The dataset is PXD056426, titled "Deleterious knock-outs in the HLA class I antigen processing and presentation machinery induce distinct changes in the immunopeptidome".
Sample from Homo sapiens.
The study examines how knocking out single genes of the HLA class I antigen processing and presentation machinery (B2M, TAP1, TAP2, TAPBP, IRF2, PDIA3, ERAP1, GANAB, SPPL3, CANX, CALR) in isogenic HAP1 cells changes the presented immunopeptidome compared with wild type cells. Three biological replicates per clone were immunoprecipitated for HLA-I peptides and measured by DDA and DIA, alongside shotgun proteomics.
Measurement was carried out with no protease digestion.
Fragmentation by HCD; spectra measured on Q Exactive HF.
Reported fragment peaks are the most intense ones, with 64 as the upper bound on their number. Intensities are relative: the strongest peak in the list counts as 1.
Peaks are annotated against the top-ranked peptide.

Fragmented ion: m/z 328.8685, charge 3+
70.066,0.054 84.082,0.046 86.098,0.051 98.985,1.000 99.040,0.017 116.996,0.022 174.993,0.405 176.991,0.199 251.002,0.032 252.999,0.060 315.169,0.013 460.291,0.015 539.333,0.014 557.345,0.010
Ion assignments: 70.066: Imm-P, 84.082: Imm-K-NH3, 86.098: Imm-L/I, 315.169: b3+, 460.291: y4+, 539.333: y5-H2O+, 557.345: y5+
Likeliest peptide: KEGLPTRAL (0.90)
Molecular formula: C43H77N13O13
Precursor mass error: +7.4 ppm
Precursor neutral mass: 983.584 Da
Order not shown by the fragments: K1-G3, T6-L9